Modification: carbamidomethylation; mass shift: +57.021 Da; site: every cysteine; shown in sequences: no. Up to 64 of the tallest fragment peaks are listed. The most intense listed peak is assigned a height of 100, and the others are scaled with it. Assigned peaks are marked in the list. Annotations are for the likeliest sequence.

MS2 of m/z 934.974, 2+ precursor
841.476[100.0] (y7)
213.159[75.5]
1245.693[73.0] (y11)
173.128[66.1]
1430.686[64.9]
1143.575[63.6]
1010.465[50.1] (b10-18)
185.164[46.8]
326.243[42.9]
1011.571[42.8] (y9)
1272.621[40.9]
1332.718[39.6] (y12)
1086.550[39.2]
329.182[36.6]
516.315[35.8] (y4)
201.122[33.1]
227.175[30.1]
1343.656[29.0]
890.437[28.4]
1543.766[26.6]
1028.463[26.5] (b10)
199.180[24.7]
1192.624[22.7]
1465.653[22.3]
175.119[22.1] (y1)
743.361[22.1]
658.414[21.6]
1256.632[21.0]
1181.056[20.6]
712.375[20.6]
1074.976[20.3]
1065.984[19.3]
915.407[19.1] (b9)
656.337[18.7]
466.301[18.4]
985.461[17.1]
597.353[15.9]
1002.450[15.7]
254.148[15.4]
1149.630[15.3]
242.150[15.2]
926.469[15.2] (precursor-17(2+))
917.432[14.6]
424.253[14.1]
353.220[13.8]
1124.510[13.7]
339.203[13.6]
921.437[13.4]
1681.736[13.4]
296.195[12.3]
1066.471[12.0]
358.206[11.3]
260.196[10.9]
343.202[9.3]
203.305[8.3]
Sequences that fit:
- GTSYQSPHGIPIDLLDR (0.90)
PTMs: none; Calculated monoisotopic mass: 1867.9428 Da; Bond coverage: 7 of 16; Protein's organism: Homo sapiens; Observed mass: 1867.933 Da; Order taken from the database: G1-Q5, P7-H8, P11-D13, L14-D16
Likely also present: VIIISAEGPVFSSGHDLK, charge 2, m/z 935.01; its peaks: b2 213.159, y2 260.196, b3 326.243, y6 656.337, y8 890.437, y10 1086.550, y11 1143.575, y12 1272.621, y13 1343.656, y14 1430.686, y15 1543.766

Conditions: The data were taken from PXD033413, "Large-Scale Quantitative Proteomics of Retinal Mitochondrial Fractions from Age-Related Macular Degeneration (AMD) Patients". The biological source of the sample is Homo sapiens. Sample conditions: material: retinal pigment epithelium, organelle-enriched fraction; clinical group: early AMD (Minnesota Grading System stage 2). Enzyme used for proteolysis: trypsin. Instrument = Orbitrap Fusion Lumos.